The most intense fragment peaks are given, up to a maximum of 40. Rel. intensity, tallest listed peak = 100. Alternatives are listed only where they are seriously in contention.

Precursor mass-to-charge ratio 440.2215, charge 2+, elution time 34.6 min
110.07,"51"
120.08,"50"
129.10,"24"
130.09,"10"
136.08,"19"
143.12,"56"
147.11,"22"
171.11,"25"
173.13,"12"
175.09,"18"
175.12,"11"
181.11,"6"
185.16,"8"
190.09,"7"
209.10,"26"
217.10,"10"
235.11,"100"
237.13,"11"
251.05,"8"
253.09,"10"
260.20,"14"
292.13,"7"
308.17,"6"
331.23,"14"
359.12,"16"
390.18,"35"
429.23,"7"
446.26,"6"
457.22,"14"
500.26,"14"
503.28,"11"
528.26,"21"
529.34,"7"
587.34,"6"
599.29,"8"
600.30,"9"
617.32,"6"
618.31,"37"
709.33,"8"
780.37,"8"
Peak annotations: 147.11 = y1 +K; 260.20 = y2 +I; 503.28 = y4 +NE; 618.31 = y5 +D; 129.10 = y1-H2O; 130.09 = y1-NH3; 600.30 = y5-H2O
Best hit: LM(+15.99)DNEIK with an M+1 precursor
P(correct): 85%
Runners-up: another sequence or form, 15%
PTMs: oxidation on M2; Formula: C36H63N9O14S; Matched intensity: 17%; Backbone bonds with an ion: 4 of 6; Neutral mass: 878.428 Da (M+1 peak)

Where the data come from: The analysed material came from Drosophila melanogaster. Enzyme: trypsin. Instrument and fragmentation method: Q Exactive, HCD.